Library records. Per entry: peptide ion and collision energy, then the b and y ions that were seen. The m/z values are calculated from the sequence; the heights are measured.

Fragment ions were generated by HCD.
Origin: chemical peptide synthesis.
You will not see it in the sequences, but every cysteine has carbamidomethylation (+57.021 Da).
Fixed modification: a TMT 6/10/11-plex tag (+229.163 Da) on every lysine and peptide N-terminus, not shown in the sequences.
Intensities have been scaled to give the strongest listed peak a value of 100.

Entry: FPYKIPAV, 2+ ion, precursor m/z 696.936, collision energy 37
189.1234	2	y2
286.1761	25	y3
377.2386	100	b1
399.2602	3	y4
474.2914	4	b2
497.8099	86	b4++
508.8207	7	y7++
554.3520	89	b5++
602.8784	4	b6++
637.3547	6	b3
638.3969	21	b7++
756.5181	8	y5
919.5814	5	y6
994.6126	10	b4
1016.6342	45	y7
1107.6967	6	b5

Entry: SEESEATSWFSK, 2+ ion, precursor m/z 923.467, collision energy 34
317.2022	38	b1
376.2757	71	y1
446.2448	67	b2
463.3078	100	y2
575.2874	71	b3
610.3762	80	y3
662.3195	32	b4
791.3621	88	b5
796.4555	47	y4
862.3992	61	b6
883.4875	52	y5
963.4468	36	b7
984.5352	37	y6
1050.4789	36	b8
1055.5723	35	y7
1184.6149	9	y8
1236.5582	12	b9
1271.6470	20	y9
1383.6266	9	b10
1400.6896	7	y10
1470.6586	5	b11
1529.7322	5	y11

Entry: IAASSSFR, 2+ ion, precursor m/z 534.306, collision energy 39
175.1190	100	y1
322.1874	14	y2
343.2543	65	b1
409.2194	9	y3
414.2914	41	b2
485.3285	45	b3
496.2514	9	y4
572.3605	42	b4
583.2834	17	y5
654.3206	25	y6
659.3926	44	b5
725.3577	93	y7
746.4246	63	b6
893.4930	26	b7

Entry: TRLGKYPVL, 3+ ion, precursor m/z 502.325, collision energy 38
132.1019	54	y1
231.1703	38	y2
244.1631	62	b2++
328.2231	100	y3
331.2179	15	b1
487.3190	31	b2
491.2864	23	y4
507.8448	31	b5++
587.8791	31	y8++
589.3765	38	b6++
637.9029	23	b7++
657.4245	23	b4
687.4371	15	b8++
905.5658	15	y6
1018.6498	8	y7

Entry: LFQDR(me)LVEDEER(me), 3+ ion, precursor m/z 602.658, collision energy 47
189.1346	100	y1
318.1772	59	y2
343.2543	46	b1
447.2198	41	y3
452.2661	8	b5++
490.3227	31	b2
537.2829	8	y8++
562.2467	15	y4
618.3813	12	b3
622.8636	4	b8++
680.3771	12	b9++
691.2893	20	y5
733.4082	26	b4
790.3577	24	y6
903.4418	14	y7

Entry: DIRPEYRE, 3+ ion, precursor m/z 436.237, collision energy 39
148.0604	3	y1
304.1616	2	y2
307.6948	11	b3++
345.1971	100	b1
347.1638	6	y5++
356.2212	2	b4++
420.7425	14	b5++
425.2143	3	y6++
458.2812	11	b2
467.2249	24	y3
481.7563	60	y7++
502.2741	3	b6++
596.2675	6	y4
693.3203	32	y5